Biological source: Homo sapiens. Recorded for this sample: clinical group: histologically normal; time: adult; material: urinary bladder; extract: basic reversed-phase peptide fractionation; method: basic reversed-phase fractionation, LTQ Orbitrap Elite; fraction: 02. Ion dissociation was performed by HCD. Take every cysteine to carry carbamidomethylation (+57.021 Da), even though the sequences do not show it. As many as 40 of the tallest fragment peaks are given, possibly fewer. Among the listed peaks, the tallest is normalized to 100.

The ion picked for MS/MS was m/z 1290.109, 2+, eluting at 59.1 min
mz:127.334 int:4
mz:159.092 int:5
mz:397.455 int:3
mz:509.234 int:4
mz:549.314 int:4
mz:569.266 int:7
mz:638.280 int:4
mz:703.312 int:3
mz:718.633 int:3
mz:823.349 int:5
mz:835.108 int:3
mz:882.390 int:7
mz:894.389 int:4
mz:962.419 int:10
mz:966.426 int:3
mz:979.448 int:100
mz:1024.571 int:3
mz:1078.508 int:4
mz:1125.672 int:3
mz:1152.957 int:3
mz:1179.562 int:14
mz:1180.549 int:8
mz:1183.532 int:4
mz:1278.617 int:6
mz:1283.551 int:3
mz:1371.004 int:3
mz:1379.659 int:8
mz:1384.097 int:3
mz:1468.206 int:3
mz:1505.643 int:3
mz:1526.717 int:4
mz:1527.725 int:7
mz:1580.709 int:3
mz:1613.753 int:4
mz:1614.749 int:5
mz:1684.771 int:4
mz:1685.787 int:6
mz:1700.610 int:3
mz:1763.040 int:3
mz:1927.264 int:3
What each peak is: 979.448 y9, 1179.562 y11, 962.419 y9-NH3, 1379.659 y13, 569.266 y5, 882.390 y8, 1278.617 y12, 1614.749 y15 iso1, 1078.508 y10, 638.280 b7, 1613.753 y15, 509.234 b6, 966.426 b10, 1283.551 b13-H2O
Proposed peptides:
- [Acetyl]-ASGPGPEQEASFTVTVPPSEGSSYR (prob. 0.90)
Chemical formula: C111H167N29O42 | Monoisotopic mass: 2578.1823 Da | Intensity explained: 65% | Source protein: Basement membrane-specific heparan sulfate proteoglycan core protein (HSPG2, P98160) | Observed mass: 2578.203 Da | Residues the ladder does not order: A1-P6, Q8-A10, S11-F12, P18-E20, G21-R25